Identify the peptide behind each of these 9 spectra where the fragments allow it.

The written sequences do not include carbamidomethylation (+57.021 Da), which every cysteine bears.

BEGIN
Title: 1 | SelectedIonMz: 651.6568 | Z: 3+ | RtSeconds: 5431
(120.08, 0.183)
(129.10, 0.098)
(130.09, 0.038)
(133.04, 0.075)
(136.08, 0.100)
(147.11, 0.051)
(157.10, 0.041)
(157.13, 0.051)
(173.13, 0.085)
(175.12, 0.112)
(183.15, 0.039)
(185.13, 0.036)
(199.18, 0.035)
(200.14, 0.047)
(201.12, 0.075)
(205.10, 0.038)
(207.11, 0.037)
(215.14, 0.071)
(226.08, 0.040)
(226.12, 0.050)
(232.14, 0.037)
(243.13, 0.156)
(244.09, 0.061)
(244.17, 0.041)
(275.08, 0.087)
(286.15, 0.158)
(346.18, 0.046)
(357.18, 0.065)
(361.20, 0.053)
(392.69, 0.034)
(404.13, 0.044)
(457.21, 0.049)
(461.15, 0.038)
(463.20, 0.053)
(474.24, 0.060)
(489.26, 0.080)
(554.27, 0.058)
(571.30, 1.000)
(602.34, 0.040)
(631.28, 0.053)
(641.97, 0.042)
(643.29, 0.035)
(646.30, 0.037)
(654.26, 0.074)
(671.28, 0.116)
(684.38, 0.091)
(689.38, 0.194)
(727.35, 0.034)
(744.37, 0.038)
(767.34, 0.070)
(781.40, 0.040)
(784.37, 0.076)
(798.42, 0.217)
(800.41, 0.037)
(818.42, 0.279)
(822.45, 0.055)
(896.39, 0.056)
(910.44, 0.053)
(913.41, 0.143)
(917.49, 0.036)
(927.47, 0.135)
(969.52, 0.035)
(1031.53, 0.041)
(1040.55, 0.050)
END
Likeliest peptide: CNEGPILELENLPQNGR - 0.99
PTMs: only the fixed ones
Molecular formula: C81H133N25O29S
Calculated mass: 1951.9422 Da
Source protein: Urokinase plasminogen activator surface receptor (PLAUR, Q03405)
Residues: 198-214
Interpreted peaks: 175.12: y1, 232.14: y2, 346.18: y3, 474.24: y4, 571.30: y5, 286.15: y5++, 684.38: y6, 798.42: y7, 927.47: y8, 1040.55: y9, 275.08: b2, 404.13: b3, 461.15: b4, 671.28: b6, 784.37: b7, 913.41: b8, 554.27: y5-NH3, 781.40: y7-NH3, 910.44: y8-NH3, 689.38: y12-H2O++, 654.26: b6-NH3, 767.34: b7-NH3, 896.39: b8-NH3, 133.04: a1, 643.29: a6, 215.14: internal-LE-CO, 226.08: internal-NE-H2O, 226.12: internal-PQ, 243.13: internal-LE, 244.09: internal-NE, 357.18: internal-LEN

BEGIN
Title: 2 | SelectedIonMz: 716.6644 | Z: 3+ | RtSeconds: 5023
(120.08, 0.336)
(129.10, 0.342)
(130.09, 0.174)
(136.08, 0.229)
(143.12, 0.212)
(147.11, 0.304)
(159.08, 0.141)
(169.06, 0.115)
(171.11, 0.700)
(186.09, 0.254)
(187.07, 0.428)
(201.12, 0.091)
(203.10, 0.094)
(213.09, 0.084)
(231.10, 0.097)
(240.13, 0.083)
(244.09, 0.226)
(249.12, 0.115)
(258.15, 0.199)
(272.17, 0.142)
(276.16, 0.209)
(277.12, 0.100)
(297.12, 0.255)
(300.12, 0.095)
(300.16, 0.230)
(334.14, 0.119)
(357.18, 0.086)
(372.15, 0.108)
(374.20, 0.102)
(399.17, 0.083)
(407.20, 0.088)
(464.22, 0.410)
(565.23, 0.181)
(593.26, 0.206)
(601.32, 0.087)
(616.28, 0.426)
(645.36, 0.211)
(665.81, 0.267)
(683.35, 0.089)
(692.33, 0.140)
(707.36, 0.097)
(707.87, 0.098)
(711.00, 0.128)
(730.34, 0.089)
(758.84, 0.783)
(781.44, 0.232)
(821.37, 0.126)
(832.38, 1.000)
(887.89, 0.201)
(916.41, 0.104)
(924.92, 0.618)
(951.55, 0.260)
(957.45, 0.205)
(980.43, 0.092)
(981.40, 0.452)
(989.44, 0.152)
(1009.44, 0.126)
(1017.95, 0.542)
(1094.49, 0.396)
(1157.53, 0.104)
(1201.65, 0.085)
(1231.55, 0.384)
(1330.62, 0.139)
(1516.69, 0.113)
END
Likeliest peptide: LGEGQFGEVHLCEVEGMEK - 0.99
PTMs: only the fixed ones
Molecular formula: C91H142N24O32S2
Calculated mass: 2146.9663 Da
Source protein: Discoidin domain-containing receptor 2 (DDR2, Q16832)
Residues: 569-587
Interpreted peaks: 147.11: y1, 276.16: y2, 407.20: y3, 464.22: y4, 593.26: y5, 692.33: y6, 821.37: y7, 981.40: y8, 1094.49: y9, 1231.55: y10, 616.28: y10++, 1330.62: y11, 665.81: y11++, 730.34: y12++, 1516.69: y13, 758.84: y13++, 832.38: y14++, 924.92: y16++, 989.44: y17++, 1017.95: y18++, 171.11: b2, 300.16: b3, 357.18: b4, 129.10: y1-H2O, 130.09: y1-NH3, 258.15: y2-H2O, 887.89: y15-NH3++, 916.41: y16-NH3++, 980.43: y17-H2O++, 1009.44: y18-NH3++, 143.12: a2, 711.00: p-NH3+++, 159.08: internal-GE-CO, 169.06: internal-GE-H2O, 186.09: internal-GQ, 187.07: internal-GE, 244.09: internal-GEG, 334.14: internal-FGE, 372.15: internal-GEGQ, 120.08: Imm-F

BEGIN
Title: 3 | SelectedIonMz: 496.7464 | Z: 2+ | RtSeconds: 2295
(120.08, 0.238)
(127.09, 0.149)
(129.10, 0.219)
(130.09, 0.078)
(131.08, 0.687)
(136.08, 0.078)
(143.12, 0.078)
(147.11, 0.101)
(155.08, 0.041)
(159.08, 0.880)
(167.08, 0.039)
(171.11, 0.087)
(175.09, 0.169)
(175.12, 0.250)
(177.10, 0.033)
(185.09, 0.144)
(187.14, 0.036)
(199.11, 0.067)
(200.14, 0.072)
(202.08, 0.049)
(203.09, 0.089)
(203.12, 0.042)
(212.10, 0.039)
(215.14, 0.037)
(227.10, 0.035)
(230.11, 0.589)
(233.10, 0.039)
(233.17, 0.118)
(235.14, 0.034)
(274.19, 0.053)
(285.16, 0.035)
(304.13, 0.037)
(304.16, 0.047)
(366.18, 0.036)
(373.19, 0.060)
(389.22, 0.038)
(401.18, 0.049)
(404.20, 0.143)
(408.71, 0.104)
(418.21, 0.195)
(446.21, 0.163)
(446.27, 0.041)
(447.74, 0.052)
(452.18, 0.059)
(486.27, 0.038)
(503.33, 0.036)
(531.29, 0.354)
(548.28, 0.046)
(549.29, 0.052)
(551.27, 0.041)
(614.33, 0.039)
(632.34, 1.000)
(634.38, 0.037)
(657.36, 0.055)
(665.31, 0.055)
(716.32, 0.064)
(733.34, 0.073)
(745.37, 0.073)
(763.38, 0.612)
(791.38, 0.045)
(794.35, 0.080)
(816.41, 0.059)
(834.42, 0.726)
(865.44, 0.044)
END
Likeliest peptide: SAAMTLNER - 0.99
PTMs: none
Molecular formula: C39H69N13O15S
Calculated mass: 991.4757 Da
Source protein: Bcl-2-associated transcription factor 1 (BCLAF1, Q9NYF8)
Residues: 623-631
Interpreted peaks: 175.12: y1, 304.16: y2, 418.21: y3, 531.29: y4, 632.34: y5, 763.38: y6, 834.42: y7, 159.08: b2, 230.11: b3, 401.18: y3-NH3, 614.33: y5-H2O, 745.37: y6-H2O, 373.19: y6-H2O++, 816.41: y7-H2O, 408.71: y7-H2O++, 212.10: b3-H2O, 131.08: a2, 175.09: internal-AM-CO, 187.14: internal-TL-CO, 203.09: internal-AM, 215.14: internal-TL, 233.10: internal-MT, 304.13: internal-AMT

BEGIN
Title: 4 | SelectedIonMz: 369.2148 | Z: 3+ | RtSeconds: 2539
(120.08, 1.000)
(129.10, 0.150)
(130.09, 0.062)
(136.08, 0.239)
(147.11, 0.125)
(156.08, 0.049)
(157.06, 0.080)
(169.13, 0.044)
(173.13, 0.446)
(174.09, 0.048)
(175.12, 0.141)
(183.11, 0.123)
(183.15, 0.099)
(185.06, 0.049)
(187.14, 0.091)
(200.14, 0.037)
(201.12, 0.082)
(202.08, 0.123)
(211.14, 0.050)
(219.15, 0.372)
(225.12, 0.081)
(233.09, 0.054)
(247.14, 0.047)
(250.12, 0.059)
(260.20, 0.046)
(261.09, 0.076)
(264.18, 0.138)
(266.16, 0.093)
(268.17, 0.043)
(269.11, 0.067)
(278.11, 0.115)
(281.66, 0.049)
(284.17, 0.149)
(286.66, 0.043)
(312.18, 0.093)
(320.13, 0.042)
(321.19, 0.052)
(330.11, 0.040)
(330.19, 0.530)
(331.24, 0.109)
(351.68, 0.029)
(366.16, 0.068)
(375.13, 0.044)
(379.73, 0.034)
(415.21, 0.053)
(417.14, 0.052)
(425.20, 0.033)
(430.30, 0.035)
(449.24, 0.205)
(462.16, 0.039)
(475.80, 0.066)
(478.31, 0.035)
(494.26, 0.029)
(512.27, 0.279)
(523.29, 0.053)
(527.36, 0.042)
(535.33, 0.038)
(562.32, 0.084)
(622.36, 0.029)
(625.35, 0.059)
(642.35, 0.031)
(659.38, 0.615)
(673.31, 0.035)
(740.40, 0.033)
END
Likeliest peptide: FVTVPLHHR - 0.99
PTMs: none
Molecular formula: C52H80N16O11
Calculated mass: 1104.6192 Da
Source protein: Discoidin domain-containing receptor 2 (DDR2, Q16832)
Residues: 333-341
Interpreted peaks: 175.12: y1, 312.18: y2, 449.24: y3, 225.12: y3++, 562.32: y4, 281.66: y4++, 659.38: y5, 330.19: y5++, 379.73: y6++, 247.14: b2, 642.35: y5-NH3, 219.15: a2, 173.13: internal-VT-CO, 183.11: internal-VT-H2O, 183.15: internal-PL-CO, 201.12: internal-VT, 211.14: internal-PL, 120.08: Imm-F

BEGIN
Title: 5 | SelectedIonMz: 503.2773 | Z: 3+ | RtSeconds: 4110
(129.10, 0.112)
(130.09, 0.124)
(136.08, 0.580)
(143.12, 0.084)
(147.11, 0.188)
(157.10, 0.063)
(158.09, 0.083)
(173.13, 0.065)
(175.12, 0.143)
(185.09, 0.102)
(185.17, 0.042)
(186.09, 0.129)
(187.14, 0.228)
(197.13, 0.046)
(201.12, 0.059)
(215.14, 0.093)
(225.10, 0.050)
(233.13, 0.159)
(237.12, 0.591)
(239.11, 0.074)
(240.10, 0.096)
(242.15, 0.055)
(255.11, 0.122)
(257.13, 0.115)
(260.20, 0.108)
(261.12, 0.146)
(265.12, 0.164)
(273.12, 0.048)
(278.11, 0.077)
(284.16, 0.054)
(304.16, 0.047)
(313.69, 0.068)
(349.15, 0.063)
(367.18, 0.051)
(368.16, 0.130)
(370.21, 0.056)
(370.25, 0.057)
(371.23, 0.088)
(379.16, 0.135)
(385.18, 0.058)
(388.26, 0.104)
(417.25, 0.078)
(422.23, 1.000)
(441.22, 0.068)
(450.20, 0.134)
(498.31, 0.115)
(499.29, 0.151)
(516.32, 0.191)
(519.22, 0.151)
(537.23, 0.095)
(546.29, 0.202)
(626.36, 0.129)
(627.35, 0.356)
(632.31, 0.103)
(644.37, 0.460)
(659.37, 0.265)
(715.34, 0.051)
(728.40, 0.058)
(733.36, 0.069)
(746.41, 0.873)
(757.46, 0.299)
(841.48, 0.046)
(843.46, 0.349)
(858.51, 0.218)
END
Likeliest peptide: TYNASITLQQQLK - 0.99
PTMs: none
Molecular formula: C66H110N18O22
Calculated mass: 1506.8042 Da
Source protein: DNA topoisomerase 1 (TOP1, P11387)
Residues: 591-603
Interpreted peaks: 147.11: y1, 260.20: y2, 388.26: y3, 516.32: y4, 644.37: y5, 757.46: y6, 858.51: y7, 265.12: b2, 379.16: b3, 450.20: b4, 537.23: b5, 129.10: y1-H2O, 130.09: y1-NH3, 370.25: y3-H2O, 371.23: y3-NH3, 498.31: y4-H2O, 499.29: y4-NH3, 627.35: y5-NH3, 841.48: y7-NH3, 519.22: b5-H2O, 632.31: b6-H2O, 733.36: b7-H2O, 237.12: a2, 158.09: internal-NA-CO, 173.13: internal-SI-CO, 186.09: internal-NA, 187.14: internal-IT-CO, 197.13: internal-IT-H2O, 201.12: internal-SI, 215.14: internal-IT, 242.15: internal-LQ, 255.11: internal-NAS-H2O, 257.13: internal-QQ, 273.12: internal-NAS, 278.11: internal-YN, 349.15: internal-YNA, 370.21: internal-LQQ, 385.18: internal-QQQ, 136.08: Imm-Y

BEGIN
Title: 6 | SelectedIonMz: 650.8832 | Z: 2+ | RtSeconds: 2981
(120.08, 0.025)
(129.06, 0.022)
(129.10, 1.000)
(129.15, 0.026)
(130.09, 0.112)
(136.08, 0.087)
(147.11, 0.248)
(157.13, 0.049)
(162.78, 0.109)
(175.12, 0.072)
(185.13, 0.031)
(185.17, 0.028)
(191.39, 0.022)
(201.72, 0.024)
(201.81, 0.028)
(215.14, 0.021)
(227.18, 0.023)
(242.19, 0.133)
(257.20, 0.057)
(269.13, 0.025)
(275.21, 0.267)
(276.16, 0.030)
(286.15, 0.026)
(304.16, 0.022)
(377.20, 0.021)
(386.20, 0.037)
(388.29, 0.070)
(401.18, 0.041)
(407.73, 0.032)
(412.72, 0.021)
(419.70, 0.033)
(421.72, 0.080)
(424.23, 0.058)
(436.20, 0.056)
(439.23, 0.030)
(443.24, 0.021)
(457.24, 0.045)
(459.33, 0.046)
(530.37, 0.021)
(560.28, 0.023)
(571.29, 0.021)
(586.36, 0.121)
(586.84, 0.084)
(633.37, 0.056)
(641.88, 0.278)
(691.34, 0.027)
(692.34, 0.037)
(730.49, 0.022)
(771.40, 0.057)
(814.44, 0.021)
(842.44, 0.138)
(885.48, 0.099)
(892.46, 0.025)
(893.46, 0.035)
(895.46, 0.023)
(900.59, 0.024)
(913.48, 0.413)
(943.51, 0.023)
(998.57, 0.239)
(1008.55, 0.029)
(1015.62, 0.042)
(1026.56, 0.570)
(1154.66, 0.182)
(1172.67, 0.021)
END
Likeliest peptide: KELDEQVALKK - 0.70
Interpreted peaks: 147.11: y1, 275.21: y2, 388.29: y3, 459.33: y4, 1172.67: y10, 586.84: y10++, 842.44: b7, 421.72: b7++, 913.48: b8, 457.24: b8++, 1026.56: b9, 1154.66: b10, 129.10: y1-H2O, 130.09: y1-NH3, 257.20: y2-H2O, 412.72: b7-H2O++, 895.46: b8-H2O, 1008.55: b9-H2O, 814.44: a7, 885.48: a8, 998.57: a9, 641.88: p-H2O++, 157.13: internal-AL-CO, 185.13: internal-AL

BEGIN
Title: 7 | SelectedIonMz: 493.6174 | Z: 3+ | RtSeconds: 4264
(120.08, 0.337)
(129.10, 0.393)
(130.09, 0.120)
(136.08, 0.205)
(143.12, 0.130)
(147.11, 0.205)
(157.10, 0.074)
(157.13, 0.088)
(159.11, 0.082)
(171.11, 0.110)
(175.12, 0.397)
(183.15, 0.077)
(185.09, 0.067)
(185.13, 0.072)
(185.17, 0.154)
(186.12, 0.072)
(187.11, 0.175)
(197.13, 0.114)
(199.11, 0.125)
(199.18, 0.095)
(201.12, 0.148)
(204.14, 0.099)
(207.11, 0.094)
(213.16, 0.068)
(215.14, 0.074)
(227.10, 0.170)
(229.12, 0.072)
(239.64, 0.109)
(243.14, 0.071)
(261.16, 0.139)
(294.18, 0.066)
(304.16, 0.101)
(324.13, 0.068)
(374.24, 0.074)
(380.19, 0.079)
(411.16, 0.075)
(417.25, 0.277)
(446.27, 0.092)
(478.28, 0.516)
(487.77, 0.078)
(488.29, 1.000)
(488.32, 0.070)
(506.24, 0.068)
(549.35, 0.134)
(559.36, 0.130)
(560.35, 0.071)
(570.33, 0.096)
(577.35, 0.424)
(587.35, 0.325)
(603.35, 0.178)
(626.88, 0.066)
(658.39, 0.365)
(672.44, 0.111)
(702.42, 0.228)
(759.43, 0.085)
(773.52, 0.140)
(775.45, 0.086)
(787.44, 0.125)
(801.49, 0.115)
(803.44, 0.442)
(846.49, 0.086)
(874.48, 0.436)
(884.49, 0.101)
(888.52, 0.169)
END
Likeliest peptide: EPLRVPEAVALER - 0.99
PTMs: none
Molecular formula: C65H111N19O20
Calculated mass: 1477.8253 Da
Source protein: Serine/threonine-protein kinase WNK4 (WNK4, Q96J92)
Residues: 138-150
Interpreted peaks: 175.12: y1, 304.16: y2, 417.25: y3, 488.29: y4, 587.35: y5, 294.18: y5++, 658.39: y6, 787.44: y7, 884.49: y8, 570.33: y10++, 626.88: y11++, 227.10: b2, 478.28: b4-H2O, 239.64: b4-H2O++, 577.35: b5-H2O, 803.44: b7-H2O, 874.48: b8-H2O, 487.77: b9-NH3++, 199.11: a2, 143.12: internal-AV-CO, 157.13: internal-AL-CO, 171.11: internal-AV, 185.13: internal-AL, 197.13: internal-VP, 215.14: internal-LE-CO, 243.14: internal-LE

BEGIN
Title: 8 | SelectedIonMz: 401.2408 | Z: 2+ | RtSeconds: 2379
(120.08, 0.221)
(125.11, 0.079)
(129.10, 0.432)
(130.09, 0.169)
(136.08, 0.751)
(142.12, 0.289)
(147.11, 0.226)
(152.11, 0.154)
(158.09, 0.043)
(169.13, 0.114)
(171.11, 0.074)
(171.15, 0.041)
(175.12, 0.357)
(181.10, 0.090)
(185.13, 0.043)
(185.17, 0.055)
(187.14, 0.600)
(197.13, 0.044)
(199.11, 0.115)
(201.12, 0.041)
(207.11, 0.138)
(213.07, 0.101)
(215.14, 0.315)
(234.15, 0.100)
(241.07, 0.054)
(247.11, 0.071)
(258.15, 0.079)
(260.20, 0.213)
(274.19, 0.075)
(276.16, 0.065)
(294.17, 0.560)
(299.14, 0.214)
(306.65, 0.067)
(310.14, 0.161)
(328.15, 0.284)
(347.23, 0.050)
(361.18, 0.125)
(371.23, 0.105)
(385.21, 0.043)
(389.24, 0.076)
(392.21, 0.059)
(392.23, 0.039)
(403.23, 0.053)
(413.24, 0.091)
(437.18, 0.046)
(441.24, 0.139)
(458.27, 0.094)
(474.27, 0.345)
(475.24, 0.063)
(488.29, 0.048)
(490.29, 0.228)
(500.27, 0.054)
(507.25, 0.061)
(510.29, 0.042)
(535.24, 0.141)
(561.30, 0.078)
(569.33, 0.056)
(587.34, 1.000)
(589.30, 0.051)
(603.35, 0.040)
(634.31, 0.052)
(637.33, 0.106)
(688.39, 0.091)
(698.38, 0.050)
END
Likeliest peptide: LTPTELK - 0.99
PTMs: none
Molecular formula: C36H64N8O12
Calculated mass: 800.4644 Da
Source protein: Bifunctional 3'-phosphoadenosine 5'-phosphosulfate synthase 1 (PAPSS1, O43252)
Residues: 398-404
Interpreted peaks: 147.11: y1, 260.20: y2, 389.24: y3, 490.29: y4, 587.34: y5, 294.17: y5++, 688.39: y6, 215.14: b2, 413.24: b4, 129.10: y1-H2O, 130.09: y1-NH3, 371.23: y3-H2O, 569.33: y5-H2O, 197.13: b2-H2O, 187.14: a2, 392.23: p-H2O++, 310.14: internal-PTE-H2O, 328.15: internal-PTE, 441.24: internal-PTEL

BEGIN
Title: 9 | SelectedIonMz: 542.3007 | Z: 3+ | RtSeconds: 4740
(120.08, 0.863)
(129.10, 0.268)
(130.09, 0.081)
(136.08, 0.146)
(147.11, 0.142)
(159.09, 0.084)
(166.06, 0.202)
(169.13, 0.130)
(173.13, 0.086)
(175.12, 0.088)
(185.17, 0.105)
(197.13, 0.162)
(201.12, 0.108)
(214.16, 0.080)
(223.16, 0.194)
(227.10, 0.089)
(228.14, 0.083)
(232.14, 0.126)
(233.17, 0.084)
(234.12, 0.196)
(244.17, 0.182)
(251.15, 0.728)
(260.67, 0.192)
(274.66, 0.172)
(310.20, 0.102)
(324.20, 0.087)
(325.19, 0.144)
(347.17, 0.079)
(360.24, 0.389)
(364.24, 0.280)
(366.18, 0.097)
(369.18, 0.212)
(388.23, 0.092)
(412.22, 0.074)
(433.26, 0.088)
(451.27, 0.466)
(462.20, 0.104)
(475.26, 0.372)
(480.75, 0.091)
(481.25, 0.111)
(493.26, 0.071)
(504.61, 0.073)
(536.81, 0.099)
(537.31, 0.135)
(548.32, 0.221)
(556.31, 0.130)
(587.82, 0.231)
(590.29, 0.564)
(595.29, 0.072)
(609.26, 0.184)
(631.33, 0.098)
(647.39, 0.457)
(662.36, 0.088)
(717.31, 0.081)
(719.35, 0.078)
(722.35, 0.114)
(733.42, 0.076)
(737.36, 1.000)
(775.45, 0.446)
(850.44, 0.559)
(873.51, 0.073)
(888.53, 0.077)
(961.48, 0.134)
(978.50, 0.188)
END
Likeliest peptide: LHLSPVQIFDDGRK - 0.99
PTMs: none
Molecular formula: C73H117N21O21
Calculated mass: 1623.8733 Da
Source protein: T-cell surface protein tactile (CD96, P40200)
Residues: 231-244
Interpreted peaks: 147.11: y1, 360.24: y3, 475.26: y4, 590.29: y5, 737.36: y6, 369.18: y6++, 850.44: y7, 978.50: y8, 587.82: y10++, 631.33: y11++, 504.61: y13+++, 251.15: b2, 364.24: b3, 451.27: b4, 548.32: b5, 274.66: b5++, 647.39: b6, 324.20: b6++, 775.45: b7, 388.23: b7++, 888.53: b8, 129.10: y1-H2O, 130.09: y1-NH3, 719.35: y6-H2O, 961.48: y8-NH3, 480.75: y8-H2O++, 481.25: y8-NH3++, 433.26: b4-H2O, 223.16: a2, 169.13: internal-PV-CO, 173.13: internal-LS-CO, 197.13: internal-PV, 201.12: internal-LS, 228.14: internal-VQ, 325.19: internal-PVQ, 412.22: internal-SPVQ, 120.08: Imm-F

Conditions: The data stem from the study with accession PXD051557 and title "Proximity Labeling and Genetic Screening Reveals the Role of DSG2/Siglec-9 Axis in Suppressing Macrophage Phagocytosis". Sampled organism(s): Homo sapiens. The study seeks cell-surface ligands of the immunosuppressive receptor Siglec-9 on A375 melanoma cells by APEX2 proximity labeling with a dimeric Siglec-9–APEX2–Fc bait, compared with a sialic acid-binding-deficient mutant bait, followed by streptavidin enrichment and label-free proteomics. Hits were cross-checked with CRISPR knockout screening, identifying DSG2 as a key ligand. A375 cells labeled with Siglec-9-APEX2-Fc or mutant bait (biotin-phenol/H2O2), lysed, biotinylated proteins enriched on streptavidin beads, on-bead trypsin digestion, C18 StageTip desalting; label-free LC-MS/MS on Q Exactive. The enzyme used for digestion was trypsin. Instrument used: Q Exactive. Fragmentation used: HCD.